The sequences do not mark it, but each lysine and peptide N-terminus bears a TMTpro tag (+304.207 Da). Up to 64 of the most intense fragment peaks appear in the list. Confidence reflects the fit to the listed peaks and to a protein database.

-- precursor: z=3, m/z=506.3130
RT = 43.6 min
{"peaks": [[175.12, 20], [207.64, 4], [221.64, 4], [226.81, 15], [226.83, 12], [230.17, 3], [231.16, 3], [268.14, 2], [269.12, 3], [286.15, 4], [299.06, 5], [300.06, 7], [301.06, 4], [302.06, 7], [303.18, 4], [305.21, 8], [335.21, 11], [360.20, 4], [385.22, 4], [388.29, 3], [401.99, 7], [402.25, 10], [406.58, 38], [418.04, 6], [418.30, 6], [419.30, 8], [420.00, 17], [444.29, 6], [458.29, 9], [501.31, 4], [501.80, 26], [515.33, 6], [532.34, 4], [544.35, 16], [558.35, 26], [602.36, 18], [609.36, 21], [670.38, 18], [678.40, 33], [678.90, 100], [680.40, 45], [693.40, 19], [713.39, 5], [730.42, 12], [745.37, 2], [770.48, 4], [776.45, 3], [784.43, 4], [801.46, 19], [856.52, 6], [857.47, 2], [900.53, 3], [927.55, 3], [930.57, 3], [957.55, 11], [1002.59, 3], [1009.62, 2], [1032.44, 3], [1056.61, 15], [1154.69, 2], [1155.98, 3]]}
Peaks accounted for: y1 +R at 175.12, y2 +Q at 303.18, y3 +V at 402.25, y4 +I at 515.33, y5 +S at 602.36, y6 +Q at 730.42, y7 +A at 801.46, y8 +V at 900.53, y9 +G at 957.55, y10 +V at 1056.61, b1^2+ +R at 231.16, b6^2+ at 458.29, b7 +S at 1002.59, b7^2+ at 501.80, b8^2+ +I at 558.35, y2-17 at 286.15, y3-17 at 385.22, y6-17 at 713.39, y7-17 at 784.43, b5-17 at 770.48, cleaved tag at 305.21
Suggested sequence: RVGVAQSIVQR, very strong, 99%
Elemental formula: C59[13C]7H118N20[15N]2O18
Calculated monoisotopic mass: 1515.9170 Da
Precursor error: +0.1 ppm
Matched intensity: 32%
Bond coverage: 10 of 10
Protein match: Endonuclease MutS2 (mutS, Q6MNH7)
Protein positions: 491-501
Protein's organism: Bdellovibrio bacteriovorus

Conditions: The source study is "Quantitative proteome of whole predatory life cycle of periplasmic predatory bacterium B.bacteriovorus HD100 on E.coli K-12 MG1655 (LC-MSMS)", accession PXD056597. Sample origin: Bdellovibrio bacteriovorus HD100. Sample conditions: strain: HD100 and K-12 MG1655; material: cell pellet; genotype: wild type; medium: Ca/HEPES buffer. Digestion was done with trypsin. Analysis was carried out on Orbitrap Fusion Lumos.